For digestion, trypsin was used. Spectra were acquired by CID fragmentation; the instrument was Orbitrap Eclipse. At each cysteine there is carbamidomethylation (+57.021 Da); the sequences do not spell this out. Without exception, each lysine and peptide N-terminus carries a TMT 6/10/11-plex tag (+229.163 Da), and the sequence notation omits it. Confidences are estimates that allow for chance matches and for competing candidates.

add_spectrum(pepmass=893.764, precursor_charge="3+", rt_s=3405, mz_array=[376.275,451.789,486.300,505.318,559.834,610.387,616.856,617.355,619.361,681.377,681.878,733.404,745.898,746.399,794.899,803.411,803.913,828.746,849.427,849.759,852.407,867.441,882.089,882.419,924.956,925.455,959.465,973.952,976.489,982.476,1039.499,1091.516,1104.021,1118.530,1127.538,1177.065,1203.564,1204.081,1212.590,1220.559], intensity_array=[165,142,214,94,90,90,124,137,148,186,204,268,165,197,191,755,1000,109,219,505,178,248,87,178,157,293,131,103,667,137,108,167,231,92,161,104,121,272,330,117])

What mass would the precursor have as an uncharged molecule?
In daltons, 2678.270, from (m/z − 1.00728) × 3.

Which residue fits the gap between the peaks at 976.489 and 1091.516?
Subtraction gives 115.027, which matches the residue mass of aspartate (D) (115.027).

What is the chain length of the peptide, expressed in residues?
Residue count: 16.

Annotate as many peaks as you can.
376.275: y1 +K | 505.318: y2 +E | 619.361: y3 +N | 733.404: y4 +N | 976.489: y6 +NE | 1091.516: y7 +D | 1220.559: y8 +E | 451.789: b4^2 | 852.407: b10^2 | 973.952: b12^2 +NE | 959.465: y6-17 | 486.300: b5-98^2 | 559.834: b6-98^2 | 616.856: b7-98^2 | 681.377: b8-98^2 | 745.898: b9-98^2 | 803.411: b10-98^2 | 924.956: b12-98^2 | 617.355: b7-98^2 13C | 681.878: b8-98^2 13C | 746.399: b9-98^2 13C | 803.913: b10-98^2 13C | 925.455: b12-98^2 13C

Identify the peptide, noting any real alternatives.
VSKES(ph)FNEEDNENNEK
Est. probability: 95%
Alternatives: VS(ph)KESFNEEDNENNEK, probability 5%
Too few site-determining ions to place the modification firmly.

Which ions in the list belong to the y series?
y1, y2, y3, y4, y6, y7 and y8.

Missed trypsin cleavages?
Missed after K3; count 1.

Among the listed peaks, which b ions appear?
b4, b10 and b12.